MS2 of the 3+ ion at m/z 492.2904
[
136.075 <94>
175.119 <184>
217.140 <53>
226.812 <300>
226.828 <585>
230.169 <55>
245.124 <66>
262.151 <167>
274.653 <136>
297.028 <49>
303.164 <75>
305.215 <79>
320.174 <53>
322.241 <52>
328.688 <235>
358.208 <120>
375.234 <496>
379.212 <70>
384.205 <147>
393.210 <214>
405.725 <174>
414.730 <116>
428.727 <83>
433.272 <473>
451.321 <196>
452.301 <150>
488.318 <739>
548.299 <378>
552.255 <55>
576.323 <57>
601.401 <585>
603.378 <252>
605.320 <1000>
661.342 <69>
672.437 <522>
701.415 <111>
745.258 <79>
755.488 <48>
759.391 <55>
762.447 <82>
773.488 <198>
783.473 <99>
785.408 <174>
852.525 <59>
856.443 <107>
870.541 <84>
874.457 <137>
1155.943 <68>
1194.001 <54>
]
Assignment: [TMTpro]-QDGPTALILSR (prob. 99%)
Mods: a TMTpro tag on the N-terminus; Molecular formula: C58[13C]7H112N16[15N]2O20; Theoretical neutral mass: 1473.8476 Da; Precursor error: +1.2 ppm; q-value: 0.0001; Order not shown by the fragments: none
Fragment matches: b(3) (605.32) | y(4) (488.32) | y(5) (601.40) | y(6) (672.44) | y(3) (375.23) | b(1) (433.27) | b(2) (548.30) | y(7) (773.49) | y(1) (175.12) | b(5)-H2O (785.41) | y(2) (262.15) | b(6) (874.46) | y(3)-NH3 (358.21) | b(6)-H2O (856.44) | y(8) (870.54) | cleaved tag (305.22) | y(2)-NH3 (245.12) | y(8)-H2O (852.53)

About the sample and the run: Enzymatic digestion was performed using trypsin. Instrument of acquisition: Orbitrap Fusion Lumos.